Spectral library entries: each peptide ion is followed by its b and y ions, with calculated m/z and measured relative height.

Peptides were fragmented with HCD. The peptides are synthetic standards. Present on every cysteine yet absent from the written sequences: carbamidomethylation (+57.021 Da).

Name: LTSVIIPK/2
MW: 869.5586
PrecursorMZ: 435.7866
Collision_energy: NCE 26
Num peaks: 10
147.113 30 y1
215.139 58 b2
244.166 73 y2
357.250 17 y3
401.239 10 b4
470.334 20 y4
514.324 6 b5
569.402 9 y5
656.434 100 y6
757.482 43 y7

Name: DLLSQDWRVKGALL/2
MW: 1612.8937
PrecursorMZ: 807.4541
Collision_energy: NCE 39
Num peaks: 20
132.102 4 y1
229.118 100 b2
245.186 13 y2
342.202 17 b3
429.234 5 b4
471.798 2 y8(2+)
501.340 10 y5
593.341 1 y10(2+)
600.408 2 y6
636.857 5 y11(2+)
649.846 6 b11(2+)
685.365 7 b12(2+)
756.509 10 y7
942.588 57 y8
1014.500 8 b8
1057.615 16 y9
1185.674 10 y10
1241.664 2 b10
1272.706 31 y11
1385.790 6 y12

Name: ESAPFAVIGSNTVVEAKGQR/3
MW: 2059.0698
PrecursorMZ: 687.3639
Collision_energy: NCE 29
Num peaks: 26
175.119 10 y1
217.082 5 b2
280.169 2 y5(2+)
288.119 3 b3
360.199 15 y3
394.225 3 y7(2+)
488.294 5 y4
494.283 3 y9(2+)
551.304 4 y10(2+)
559.331 12 y5
594.820 15 y11(2+)
623.331 69 y12(2+)
679.873 100 y13(2+)
688.374 94 y6
729.407 43 y14(2+)
764.926 60 y15(2+)
787.442 32 y7
838.460 21 y16(2+)
886.510 9 y8
886.986 41 y17(2+)
922.505 6 y18(2+)
987.558 7 y9
1101.601 3 y10
1188.633 4 y11
1245.655 18 y12
1358.739 9 y13

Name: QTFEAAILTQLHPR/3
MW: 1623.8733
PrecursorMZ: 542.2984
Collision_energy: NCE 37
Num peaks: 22
175.119 20 y1
205.119 4 y3(2+)
230.114 17 b2
272.172 68 y2
325.690 3 y5(2+)
376.214 14 y6(2+)
409.231 34 y3
432.756 13 y7(2+)
489.298 5 y8(2+)
522.315 39 y4
524.817 3 y9(2+)
560.335 4 y10(2+)
648.299 4 b6
650.373 39 y5
751.421 100 y6
761.383 3 b7
864.505 62 y7
874.467 3 b8
977.589 14 y8
1048.626 7 y9
1119.663 6 y10
1248.706 2 y11

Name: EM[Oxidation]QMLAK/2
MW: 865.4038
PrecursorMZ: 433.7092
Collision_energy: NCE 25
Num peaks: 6
147.113 100 y1
218.150 64 y2
331.234 32 y3
369.188 5 y6(2+)
462.274 16 y4
590.333 32 y5

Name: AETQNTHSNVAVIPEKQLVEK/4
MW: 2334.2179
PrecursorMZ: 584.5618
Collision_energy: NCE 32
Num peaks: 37
147.113 13 y1
201.087 69 b2
276.155 11 y2
302.135 5 b3
324.190 1 y8(3+)
372.734 4 y6(2+)
375.224 4 y3
435.191 1 b8(2+)
437.256 1 y7(2+)
485.782 100 y8(2+)
488.308 6 y4
492.212 3 b9(2+)
541.747 7 b10(2+)
542.324 15 y9(2+)
564.321 3 y15(3+)
577.265 3 b11(2+)
591.858 2 y10(2+)
598.004 5 y16(3+)
616.366 8 y5
626.799 1 b12(2+)
627.377 8 y11(2+)
636.018 11 y17(3+)
676.911 2 y12(2+)
678.704 4 y18(3+)
712.387 28 y19(3+)
733.932 2 y13(2+)
744.461 9 y6
755.401 3 y20(3+)
777.448 5 y14(2+)
845.978 5 y15(2+)
873.504 7 y7
896.502 1 y16(2+)
970.557 88 y8
1082.486 2 b10
1083.641 9 y9
1153.523 2 b11
1252.592 1 b12

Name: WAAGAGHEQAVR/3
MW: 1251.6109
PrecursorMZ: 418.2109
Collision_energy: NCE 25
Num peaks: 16
175.119 9 y1
258.124 11 b2
274.187 1 y2
326.154 2 b7(2+)
345.224 4 y3
370.196 10 y6(2+)
398.707 10 y7(2+)
434.225 9 y8(2+)
462.736 42 y9(2+)
473.283 8 y4
498.254 100 y10(2+)
533.773 87 y11(2+)
602.326 12 y5
739.385 3 y6
796.406 6 y7
924.465 2 y9

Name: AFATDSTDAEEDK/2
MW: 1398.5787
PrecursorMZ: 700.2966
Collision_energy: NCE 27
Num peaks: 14
147.113 17 y1
219.113 100 b2
290.150 39 b3
391.198 15 b4
506.225 11 b5
520.225 8 y4
591.262 17 y5
706.289 15 y6
807.337 19 y7
894.369 40 y8
1009.396 72 y9
1009.411 72 b10
1110.443 84 y10
1181.480 99 y11